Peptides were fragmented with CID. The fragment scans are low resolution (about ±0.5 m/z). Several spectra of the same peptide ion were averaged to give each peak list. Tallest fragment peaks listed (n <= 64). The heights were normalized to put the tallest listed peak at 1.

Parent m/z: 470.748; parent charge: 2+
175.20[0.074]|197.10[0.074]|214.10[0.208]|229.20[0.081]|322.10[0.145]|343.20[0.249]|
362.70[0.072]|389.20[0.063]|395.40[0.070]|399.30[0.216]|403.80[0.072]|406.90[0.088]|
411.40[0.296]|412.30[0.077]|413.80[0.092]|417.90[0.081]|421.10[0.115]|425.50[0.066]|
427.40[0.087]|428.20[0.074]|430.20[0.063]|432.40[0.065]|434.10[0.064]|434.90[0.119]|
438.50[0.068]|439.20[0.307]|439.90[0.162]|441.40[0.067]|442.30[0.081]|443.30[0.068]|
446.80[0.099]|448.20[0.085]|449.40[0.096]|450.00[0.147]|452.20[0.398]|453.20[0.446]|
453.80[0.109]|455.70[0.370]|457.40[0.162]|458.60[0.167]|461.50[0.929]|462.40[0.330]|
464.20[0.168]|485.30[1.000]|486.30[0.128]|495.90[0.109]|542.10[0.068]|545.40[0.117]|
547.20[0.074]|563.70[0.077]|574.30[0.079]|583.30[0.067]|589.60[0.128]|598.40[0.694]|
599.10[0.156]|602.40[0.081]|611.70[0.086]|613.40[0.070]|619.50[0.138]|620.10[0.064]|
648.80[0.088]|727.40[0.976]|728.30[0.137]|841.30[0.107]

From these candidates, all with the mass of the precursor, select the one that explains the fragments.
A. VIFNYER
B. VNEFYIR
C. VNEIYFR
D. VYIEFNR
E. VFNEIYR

Option C: VNEIYFR. b and y ions matched in the spectrum: 4 for A, 7 for B, 10 for C, 3 for D and 3 for E.

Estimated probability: 99%
Labelled peaks: 175.20: y1, 197.10: b2-NH3, 214.10: b2, 322.10: y2, 343.20: b3, 461.50: p-H2O 2+, 485.30: y3, 486.30: y3 13C, 598.40: y4, 602.40: b5-NH3, 727.40: y5, 728.30: y5 13C